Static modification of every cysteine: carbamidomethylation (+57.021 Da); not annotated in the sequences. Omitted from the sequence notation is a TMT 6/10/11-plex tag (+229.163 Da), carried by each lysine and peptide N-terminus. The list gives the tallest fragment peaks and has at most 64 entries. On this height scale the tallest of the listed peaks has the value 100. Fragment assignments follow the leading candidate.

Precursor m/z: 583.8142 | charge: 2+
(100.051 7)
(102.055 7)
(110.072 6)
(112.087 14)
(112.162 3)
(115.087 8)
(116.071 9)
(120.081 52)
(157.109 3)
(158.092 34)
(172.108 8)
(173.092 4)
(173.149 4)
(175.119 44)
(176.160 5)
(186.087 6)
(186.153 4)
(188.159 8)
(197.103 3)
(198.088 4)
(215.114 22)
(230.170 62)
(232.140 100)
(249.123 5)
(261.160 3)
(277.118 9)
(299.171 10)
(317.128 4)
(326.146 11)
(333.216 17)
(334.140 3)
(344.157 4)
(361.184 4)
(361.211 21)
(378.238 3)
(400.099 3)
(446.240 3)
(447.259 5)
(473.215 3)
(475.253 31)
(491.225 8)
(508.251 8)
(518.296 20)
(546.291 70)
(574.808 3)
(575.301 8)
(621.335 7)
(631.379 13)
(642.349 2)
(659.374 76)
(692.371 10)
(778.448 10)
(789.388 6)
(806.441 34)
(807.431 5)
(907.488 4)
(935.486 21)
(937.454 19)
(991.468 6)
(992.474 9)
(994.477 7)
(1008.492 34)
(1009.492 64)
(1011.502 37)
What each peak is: 175.119 [y1 +R], 232.140 [y2 +G], 361.184 [y3 +E], 508.251 [y4 +F], 621.335 [y5 +L], 692.371 [y6 +A], 361.211 [b1 +M], 475.253 [b2 +N], 546.291 [b3 +A], 659.374 [b4 +L], 806.441 [b5 +F], 935.486 [b6 +E], 157.109 [y1-H2O], 158.092 [y1-NH3], 215.114 [y2-NH3], 344.157 [y3-NH3], 491.225 [y4-NH3], 789.388 [y7-NH3], 642.349 [b4-NH3], 333.216 [a1], 447.259 [a2], 518.296 [a3], 631.379 [a4], 778.448 [a5], 907.488 [a6], 574.808 [precursor-H2O++], 575.301 [precursor-NH3++], 186.087 [int. NA], 249.123 [int. FE-CO], 261.160 [int. LF], 277.118 [int. FE], 299.171 [int. NAL], 334.140 [int. FEG], 446.240 [int. NALF], 102.055 [imm E], 112.087 [imm R-NH3], 120.081 [imm F], 230.170 [cleaved tag]
Leading candidate: MNALFEGR - 0.99
PTMs: only the fixed ones | Chemical formula: C48[13C]4H84N13[15N]O14S | Error: +1.9 ppm | Share of listed intensity explained: 73% | Cleavages seen: 7 of 7 | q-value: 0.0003 | Source protein: Pinin (Pnn, D3ZAY8) | Precursor neutral mass: 1165.614 Da | Residues whose order the peaks leave open: none

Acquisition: The sample is from Rattus norvegicus. Cleaved with trypsin. For these measurements the instrument was Q Exactive and fragmentation was done by HCD.